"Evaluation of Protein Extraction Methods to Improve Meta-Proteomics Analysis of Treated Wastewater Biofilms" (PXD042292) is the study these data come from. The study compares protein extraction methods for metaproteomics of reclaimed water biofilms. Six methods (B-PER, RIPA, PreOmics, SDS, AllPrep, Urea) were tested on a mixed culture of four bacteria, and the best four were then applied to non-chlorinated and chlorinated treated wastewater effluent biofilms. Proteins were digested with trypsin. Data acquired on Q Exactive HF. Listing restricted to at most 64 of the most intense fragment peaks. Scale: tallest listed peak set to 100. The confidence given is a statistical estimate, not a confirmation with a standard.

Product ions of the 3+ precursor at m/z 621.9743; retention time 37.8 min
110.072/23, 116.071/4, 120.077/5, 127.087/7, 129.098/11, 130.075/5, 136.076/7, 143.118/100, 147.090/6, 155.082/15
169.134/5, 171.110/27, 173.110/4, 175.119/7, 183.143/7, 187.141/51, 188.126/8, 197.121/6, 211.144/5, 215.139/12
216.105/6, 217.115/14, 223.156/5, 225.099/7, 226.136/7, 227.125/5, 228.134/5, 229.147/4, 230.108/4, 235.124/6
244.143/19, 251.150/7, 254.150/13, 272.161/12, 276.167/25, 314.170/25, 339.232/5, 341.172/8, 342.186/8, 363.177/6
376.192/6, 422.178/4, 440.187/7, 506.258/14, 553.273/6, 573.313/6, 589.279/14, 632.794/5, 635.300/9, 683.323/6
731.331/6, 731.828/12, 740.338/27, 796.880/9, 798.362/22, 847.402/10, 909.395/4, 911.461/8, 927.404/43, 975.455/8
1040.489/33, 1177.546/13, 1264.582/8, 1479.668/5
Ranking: {"GITINTSHIEYETETR": "99%"}
Modifications: none; Elemental formula: C79H126N22O30; Calculated monoisotopic mass: 1862.9010 Da; Cleavages seen: 13 of 15; Protein: Elongation factor Tu (tuf, Q839G8); Location: 60-75; Observed mass: 1862.901 Da
Marked peaks: imm(H) = 110.072; y2-NH3++ = 130.075; imm(Y) = 136.076; a2+ = 143.118; b2+ = 171.110; y1+ = 175.119; IT internal = 215.139; HI-CO internal = 223.156; SH internal = 225.099; IN internal = 228.134; HI internal = 251.150; b3-H2O+ = 254.150; b3+ = 272.161; y2+ = 276.167; NTSH internal = 440.187; y4+ = 506.258; y9++ = 589.279; y10++ = 632.794; y5+ = 635.300; y11++ = 683.323; y12-H2O++ = 731.331; y12-NH3++ = 731.828; y12++ = 740.338; y13++ = 796.880; y6+ = 798.362; y14++ = 847.402; y7-H2O+ = 909.395; y7+ = 927.404; y8+ = 1040.489; y9+ = 1177.546; y10+ = 1264.582; y12+ = 1479.668